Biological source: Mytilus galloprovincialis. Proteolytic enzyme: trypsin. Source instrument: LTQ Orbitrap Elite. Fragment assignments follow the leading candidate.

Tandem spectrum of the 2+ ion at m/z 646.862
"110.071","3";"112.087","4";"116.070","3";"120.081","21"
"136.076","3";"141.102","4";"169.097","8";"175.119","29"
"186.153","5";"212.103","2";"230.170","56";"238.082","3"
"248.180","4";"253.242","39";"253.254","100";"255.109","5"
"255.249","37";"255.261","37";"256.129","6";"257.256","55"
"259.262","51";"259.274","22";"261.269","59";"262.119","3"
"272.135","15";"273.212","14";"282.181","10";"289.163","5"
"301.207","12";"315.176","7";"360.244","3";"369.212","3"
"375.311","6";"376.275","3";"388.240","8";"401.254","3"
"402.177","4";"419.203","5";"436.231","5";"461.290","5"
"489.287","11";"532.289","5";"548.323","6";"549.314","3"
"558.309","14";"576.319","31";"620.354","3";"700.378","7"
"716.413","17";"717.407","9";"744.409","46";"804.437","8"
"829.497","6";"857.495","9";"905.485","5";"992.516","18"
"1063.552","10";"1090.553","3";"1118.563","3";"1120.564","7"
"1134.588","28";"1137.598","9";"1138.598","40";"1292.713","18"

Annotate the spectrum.
y1 = 175.12, y2 = 289.16, y3 = 436.23, y4 = 549.31, y5 = 620.35, y6 = 717.41, y7 = 804.44, y8 = 905.49, y9 = 992.52, b1 = 301.21, b2 = 388.24, b3 = 489.29, b4 = 576.32, b6 = 744.41, b7 = 857.50, y2-NH3 = 272.14, y3-NH3 = 419.20, y4-NH3 = 532.29, y6-NH3 = 700.38, b4-H2O = 558.31, a1 = 273.21, a2 = 360.24, a3 = 461.29, a4 = 548.32, a6 = 716.41, a7 = 829.50, prec = 1292.71, internal SPA = 256.13, internal PAL = 282.18, internal SPAL = 369.21, imm(R-NH3) = 112.09, imm(F) = 120.08, tag ion = 230.17

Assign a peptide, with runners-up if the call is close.
[TMT6plex]-ASTSPALFNR
Est. probability: 99%
Other contenders: none